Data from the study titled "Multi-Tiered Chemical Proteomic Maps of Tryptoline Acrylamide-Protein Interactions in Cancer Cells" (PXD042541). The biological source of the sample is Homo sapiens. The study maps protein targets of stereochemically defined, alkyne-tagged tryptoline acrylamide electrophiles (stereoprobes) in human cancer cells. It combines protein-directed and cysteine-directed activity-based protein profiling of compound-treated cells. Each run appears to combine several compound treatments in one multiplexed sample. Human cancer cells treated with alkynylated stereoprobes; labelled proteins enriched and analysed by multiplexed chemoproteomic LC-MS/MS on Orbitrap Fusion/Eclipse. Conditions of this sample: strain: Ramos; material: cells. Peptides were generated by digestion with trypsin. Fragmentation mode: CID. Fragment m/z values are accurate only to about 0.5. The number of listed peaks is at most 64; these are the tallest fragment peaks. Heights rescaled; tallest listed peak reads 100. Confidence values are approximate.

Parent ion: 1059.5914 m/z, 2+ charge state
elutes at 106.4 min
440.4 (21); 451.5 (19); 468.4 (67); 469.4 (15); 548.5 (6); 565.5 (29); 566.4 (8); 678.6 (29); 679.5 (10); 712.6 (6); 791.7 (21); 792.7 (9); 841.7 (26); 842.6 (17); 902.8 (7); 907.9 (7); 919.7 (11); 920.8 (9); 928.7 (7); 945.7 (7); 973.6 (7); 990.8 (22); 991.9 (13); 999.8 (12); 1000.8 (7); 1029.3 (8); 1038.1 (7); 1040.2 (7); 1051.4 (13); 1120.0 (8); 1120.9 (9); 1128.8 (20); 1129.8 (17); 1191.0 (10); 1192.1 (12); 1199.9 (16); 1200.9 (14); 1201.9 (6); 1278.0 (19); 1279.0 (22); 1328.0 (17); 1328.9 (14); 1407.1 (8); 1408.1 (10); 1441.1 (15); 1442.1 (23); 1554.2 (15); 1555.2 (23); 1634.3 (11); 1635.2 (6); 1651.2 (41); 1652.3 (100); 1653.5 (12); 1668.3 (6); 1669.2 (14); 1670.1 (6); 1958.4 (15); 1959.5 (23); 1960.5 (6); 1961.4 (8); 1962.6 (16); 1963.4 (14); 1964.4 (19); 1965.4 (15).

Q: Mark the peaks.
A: 451.5 (y1 +K(tmtpro)), 678.6 (y3 +LN), 791.7 (y4 +L), 919.7 (y5 +Q), 990.8 (y6 +A), 1120.0 (y7 +E), 1191.0 (y8 +A), 1278.0 (y9 +S), 1407.1 (y10 +E), 1651.2 (y12 +PF), 468.4 (b1 +(tmtpro)-Y), 712.6 (b3 +PF), 841.7 (b4 +E), 928.7 (b5 +S), 999.8 (b6 +A), 1128.8 (b7 +E), 1199.9 (b8 +A), 1328.0 (b9 +Q), 1441.1 (b10 +L), 902.8 (y5-NH3), 440.4 (a1), 565.5 (y2 or b2), 1554.2 (y11 or b11), 469.4 (b1 iso1), 679.5 (y3 iso1), 792.7 (y4 iso1), 842.6 (b4 iso1), 991.9 (y6 iso1), 1000.8 (b6 iso1), 1129.8 (b7 iso1), 1200.9 (b8 iso1), 1328.9 (b9 iso1)

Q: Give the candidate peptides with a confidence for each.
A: (tmtpro)-YPFESAEAQLLNK(tmtpro)
How sure: secure, 99%

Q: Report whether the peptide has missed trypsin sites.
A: Count: 0.

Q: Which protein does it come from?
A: Ribonucleoside-diphosphate reductase large subunit (RRM1, P23921), residues 517 to 529.

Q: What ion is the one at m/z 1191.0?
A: Assignment for m/z 1191.0: y8, i.e. the last 8 residues (AEAQLLNK), charge 1+.

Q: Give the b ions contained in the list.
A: b1, b3, b4, b5, b6, b7, b8, b9 and b10.